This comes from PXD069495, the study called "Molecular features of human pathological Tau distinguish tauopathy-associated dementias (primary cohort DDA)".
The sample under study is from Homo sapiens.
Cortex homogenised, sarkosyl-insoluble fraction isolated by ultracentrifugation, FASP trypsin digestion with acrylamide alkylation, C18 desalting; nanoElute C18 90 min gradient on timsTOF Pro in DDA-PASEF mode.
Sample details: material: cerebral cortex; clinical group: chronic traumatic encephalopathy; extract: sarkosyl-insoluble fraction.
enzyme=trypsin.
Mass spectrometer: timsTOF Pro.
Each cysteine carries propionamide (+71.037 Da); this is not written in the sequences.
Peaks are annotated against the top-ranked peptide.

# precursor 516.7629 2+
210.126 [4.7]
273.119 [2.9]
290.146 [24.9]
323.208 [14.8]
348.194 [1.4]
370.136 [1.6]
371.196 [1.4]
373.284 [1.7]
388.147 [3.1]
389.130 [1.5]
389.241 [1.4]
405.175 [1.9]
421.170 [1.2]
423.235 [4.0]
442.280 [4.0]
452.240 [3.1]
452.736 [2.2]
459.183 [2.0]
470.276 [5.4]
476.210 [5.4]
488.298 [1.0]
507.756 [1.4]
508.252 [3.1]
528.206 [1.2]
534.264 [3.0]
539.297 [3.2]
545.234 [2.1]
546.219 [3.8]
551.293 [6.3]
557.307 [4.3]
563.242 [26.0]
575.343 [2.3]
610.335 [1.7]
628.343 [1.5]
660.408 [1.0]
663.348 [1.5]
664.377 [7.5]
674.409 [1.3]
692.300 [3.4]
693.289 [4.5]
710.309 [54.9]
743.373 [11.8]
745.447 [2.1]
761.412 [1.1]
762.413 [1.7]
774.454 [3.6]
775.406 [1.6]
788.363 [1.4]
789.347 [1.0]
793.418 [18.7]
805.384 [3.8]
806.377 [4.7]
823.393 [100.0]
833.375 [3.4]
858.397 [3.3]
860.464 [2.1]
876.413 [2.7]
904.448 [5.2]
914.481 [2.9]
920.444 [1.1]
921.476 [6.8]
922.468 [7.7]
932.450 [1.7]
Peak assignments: none
Hits: unidentified